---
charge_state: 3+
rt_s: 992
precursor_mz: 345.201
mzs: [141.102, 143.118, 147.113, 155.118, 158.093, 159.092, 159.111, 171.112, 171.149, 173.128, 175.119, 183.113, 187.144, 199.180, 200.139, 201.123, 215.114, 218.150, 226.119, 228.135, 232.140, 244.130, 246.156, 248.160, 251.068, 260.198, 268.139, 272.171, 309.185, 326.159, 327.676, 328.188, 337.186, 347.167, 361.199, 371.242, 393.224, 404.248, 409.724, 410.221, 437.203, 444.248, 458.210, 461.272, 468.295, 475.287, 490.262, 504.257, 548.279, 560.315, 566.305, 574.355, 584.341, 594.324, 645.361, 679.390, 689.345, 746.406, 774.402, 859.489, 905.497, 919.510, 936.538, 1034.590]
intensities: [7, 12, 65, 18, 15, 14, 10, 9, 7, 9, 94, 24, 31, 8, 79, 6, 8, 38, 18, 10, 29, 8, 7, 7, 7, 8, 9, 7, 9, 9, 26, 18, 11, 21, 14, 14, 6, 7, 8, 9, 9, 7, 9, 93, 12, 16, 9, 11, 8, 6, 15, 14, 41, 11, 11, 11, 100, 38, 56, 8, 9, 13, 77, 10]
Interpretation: RRNFAELK [fairly high, 90%]
Elemental formula: C45H76N16O12
Cleavages seen: 4 of 7
Protein: Large ribosomal subunit protein uL30 (RPL7, P18124)
Residues: 22-29
Taxon: Homo sapiens
Measured neutral mass: 1032.581 Da
Stretches of unproven order: N3-A5
Assignments: 147.11 [y1+] | 260.20 [y2+] | 361.20 [y6++] | 410.22 [b3-NH3+] | 444.25 [b7++] | 645.36 [b5+] | 746.41 [a6+] | 774.40 [b6+] | 859.49 [y7-H2O+]

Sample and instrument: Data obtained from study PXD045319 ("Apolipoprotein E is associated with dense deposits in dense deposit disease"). The sample was prepared from Homo sapiens. Sample details: material: laser-microdissected glomeruli (FFPE kidney biopsy); clinical group: C3 glomerulonephritis. The enzyme used for digestion was trypsin.